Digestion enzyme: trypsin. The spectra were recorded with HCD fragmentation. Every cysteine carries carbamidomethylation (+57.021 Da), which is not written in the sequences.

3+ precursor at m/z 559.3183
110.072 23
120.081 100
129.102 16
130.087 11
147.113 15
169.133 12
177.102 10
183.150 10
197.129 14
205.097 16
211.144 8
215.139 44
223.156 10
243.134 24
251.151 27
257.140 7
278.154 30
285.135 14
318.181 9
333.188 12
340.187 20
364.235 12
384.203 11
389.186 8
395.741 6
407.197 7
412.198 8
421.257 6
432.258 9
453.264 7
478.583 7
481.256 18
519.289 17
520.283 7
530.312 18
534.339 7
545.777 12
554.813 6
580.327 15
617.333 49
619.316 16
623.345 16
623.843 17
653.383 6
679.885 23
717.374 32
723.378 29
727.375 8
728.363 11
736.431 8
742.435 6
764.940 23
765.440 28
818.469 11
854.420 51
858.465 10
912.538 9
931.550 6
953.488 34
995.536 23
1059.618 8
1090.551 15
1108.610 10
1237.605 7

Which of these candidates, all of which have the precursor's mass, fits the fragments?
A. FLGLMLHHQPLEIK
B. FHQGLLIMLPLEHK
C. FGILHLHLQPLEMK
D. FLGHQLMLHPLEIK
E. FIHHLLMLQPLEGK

C fits best. Count the b and y ions that match: 5 for A, 5 for B, 19 for C, 5 for D and 2 for E.

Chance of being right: 99%
Fragment assignments:
147.11	y1 +K
278.15	y2 +M
407.20	y3 +E
520.28	y4 +L
617.33	y5 +P
858.47	y7 +LQ
995.54	y8 +H
1108.61	y9 +L
554.81	y9^2
623.35	y10^2 +H
679.89	y11^2 +L
736.43	y12^2 +I
764.94	y13^2 +G
205.10	b2 +FG
318.18	b3 +I
818.47	b7
931.55	b8 +L
1059.62	b9 +Q
530.31	b9^2
129.10	y1-H2O
130.09	y1-NH3
389.19	y3-H2O
727.38	y6-H2O
728.36	y6-NH3
177.10	a2
183.15	internal-PL-CO
211.14	internal-PL
215.14	internal-LE-CO
223.16	internal-LH-CO
243.13	internal-LE
251.15	internal-LH
340.19	internal-PLE
364.24	internal-ILH
421.26	internal-GILH
110.07	imm H
120.08	imm F
623.84	y10^2 13C
765.44	y13^2 13C